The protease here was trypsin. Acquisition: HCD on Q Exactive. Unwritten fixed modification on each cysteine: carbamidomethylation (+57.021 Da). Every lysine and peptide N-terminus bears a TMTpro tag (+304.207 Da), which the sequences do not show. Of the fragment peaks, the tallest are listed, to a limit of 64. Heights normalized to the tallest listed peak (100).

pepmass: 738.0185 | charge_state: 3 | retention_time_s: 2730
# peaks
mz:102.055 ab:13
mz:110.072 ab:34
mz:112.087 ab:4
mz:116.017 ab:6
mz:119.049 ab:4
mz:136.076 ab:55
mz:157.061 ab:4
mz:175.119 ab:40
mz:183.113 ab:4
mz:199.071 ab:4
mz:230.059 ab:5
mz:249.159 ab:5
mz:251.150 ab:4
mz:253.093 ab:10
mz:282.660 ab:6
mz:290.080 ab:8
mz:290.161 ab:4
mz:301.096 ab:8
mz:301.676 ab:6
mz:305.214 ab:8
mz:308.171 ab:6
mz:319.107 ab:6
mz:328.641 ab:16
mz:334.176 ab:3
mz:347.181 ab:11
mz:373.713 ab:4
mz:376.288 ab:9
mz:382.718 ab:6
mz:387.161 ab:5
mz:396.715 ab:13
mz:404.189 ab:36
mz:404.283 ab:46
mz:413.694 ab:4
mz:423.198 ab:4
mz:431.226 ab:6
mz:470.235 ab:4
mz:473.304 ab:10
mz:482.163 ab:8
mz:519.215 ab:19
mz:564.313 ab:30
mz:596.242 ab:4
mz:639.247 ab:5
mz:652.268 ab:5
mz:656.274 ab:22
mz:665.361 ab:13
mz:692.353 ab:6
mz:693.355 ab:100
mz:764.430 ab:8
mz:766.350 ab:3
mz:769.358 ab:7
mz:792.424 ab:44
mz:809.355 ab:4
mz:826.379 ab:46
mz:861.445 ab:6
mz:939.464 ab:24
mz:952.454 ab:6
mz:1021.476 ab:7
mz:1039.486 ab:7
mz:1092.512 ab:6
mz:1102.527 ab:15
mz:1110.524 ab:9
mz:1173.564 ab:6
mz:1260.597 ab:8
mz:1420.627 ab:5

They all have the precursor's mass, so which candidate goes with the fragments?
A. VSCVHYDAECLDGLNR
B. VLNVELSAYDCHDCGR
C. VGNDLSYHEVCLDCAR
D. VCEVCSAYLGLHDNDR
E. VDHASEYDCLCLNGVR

Candidate D, VCEVCSAYLGLHDNDR. Count the b and y ions that match: 2 for A, 2 for B, 2 for C, 21 for D and 2 for E.

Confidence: 99%
Peak assignments: Imm-E 102.055, Imm-H 110.072, Imm-R-NH3 112.087, Imm-Y 136.076, y1 175.119, internal-LH 251.150, internal-HD 253.093, internal-CE 290.080, internal-CSA-H2O 301.096, whole tag 305.214, internal-GLH 308.171, internal-CSA 319.107, y5^2 328.641, internal-YLG 334.176, a1 376.288, y3-NH3 387.161, y3 404.189, b1 404.283, y7^2 413.694, internal-GLHD 423.198, y8^2 470.235, internal-HDND 482.163, y4 519.215, b2 564.313, y5-NH3 639.247, y5 656.274, a3 665.361, b3 693.355, a4 764.430, y6 769.358, b4 792.424, y7-NH3 809.355, y7 826.379, y8 939.464, b5 952.454, b6-H2O 1021.476, b6 1039.486, b7-H2O 1092.512, y9 1102.527, b7 1110.524, y10 1173.564, y11 1260.597, y12 1420.627